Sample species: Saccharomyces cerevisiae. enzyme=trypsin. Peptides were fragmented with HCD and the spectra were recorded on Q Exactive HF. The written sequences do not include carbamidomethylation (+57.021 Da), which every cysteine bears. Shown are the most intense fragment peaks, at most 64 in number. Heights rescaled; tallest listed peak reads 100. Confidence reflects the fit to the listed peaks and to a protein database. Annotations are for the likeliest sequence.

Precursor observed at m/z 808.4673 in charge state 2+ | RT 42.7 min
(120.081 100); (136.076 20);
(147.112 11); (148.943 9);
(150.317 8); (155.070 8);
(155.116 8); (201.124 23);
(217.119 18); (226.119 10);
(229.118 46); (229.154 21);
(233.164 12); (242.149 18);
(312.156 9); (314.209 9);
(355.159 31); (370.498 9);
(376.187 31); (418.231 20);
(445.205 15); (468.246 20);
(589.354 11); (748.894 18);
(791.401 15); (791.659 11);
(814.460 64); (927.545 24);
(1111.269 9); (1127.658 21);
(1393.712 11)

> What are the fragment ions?
m/z 147.112: y1
m/z 589.354: y5
m/z 814.460: y7
m/z 927.545: y8
m/z 1127.658: y10
m/z 229.118: b2
m/z 376.187: b3
m/z 201.124: a2
m/z 226.119: internal PQ
m/z 314.209: internal ISI
m/z 355.159: internal PQE
m/z 468.246: internal LPQE
m/z 120.081: F immonium

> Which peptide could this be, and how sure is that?
IDFISILPQELSLK 99%

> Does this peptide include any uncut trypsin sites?
No site was missed.

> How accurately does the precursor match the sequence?
Calculation gives m/z 808.4689, hence an error of -2.0 ppm.

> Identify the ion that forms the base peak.
m/z 120.081 is due to F immonium, that is, the immonium ion of phenylalanine.